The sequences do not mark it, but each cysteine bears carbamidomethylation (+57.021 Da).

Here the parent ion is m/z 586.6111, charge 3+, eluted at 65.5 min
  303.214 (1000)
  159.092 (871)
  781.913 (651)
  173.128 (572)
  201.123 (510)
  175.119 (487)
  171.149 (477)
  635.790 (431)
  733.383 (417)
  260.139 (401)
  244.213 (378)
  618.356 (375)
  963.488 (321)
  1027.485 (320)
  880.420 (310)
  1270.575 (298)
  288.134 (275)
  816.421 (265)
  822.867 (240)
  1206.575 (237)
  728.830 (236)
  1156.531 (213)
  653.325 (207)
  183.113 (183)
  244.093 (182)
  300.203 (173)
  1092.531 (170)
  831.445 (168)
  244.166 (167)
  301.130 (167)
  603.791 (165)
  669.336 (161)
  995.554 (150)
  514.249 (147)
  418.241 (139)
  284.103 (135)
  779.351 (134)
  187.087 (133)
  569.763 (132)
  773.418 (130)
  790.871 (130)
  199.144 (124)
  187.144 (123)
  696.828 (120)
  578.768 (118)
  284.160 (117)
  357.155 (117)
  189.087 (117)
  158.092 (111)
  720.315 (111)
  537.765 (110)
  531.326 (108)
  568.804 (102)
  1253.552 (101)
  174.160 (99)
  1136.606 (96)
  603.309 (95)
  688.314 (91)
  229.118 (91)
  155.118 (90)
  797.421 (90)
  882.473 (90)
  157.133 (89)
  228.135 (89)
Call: ISTWNEFM[Oxidation]DSLDKR
Confidence in the match: confident, 99%
Mods: oxidation on M8; Molecular formula: C76H116N20O26S; Calculated mass: 1756.8090 Da; Bond coverage: 13 of 13; From protein: Proline--tRNA ligase (EHI_040400, C4M2G9); Residues: 444-457; Neutral mass: 1756.811 Da
Peak assignments: y1-NH3 (158.09), imm W (159.09), a2 (173.13), y1 (175.12), b2-H2O (183.11), int(ST) (189.09), b2 (201.12), int(LD) (229.12), int(NE) (244.09), int(TW-CO) (260.14), b3-H2O (284.16), int(TW) (288.13), int(WN) (301.13), y2 (303.21), y3 (418.24), y8++ (514.25), y4 (531.33), y9-H2O++ (569.76), y9++ (578.77), y10-CH4SO++ (603.79), y5 (618.36), y10++ (635.79), y11-CH4SO++ (696.83), y11-NH3++ (720.32), y11++ (728.83), y6 (733.38), y12++ (779.35), y13-CH4SO++ (790.87), y7-CH4SO (816.42), y13++ (822.87), y7 (880.42), y8-CH4SO (963.49), y8 (1027.49), y9-CH4SO (1092.53), y9 (1156.53), y10-CH4SO (1206.58), y10-NH3 (1253.55), y10 (1270.58)

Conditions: organism=Entamoeba histolytica HM-1:IMSS. The sample: strain: HM-1:IMSS; material: trophozoites; genotype: HA-EhRacM overexpression; treatment: DSP crosslinking; medium: BIS medium; extract: anti-HA co-immunoprecipitation eluate. For digestion, trypsin was used. Acquisition instrument: Orbitrap Fusion Lumos.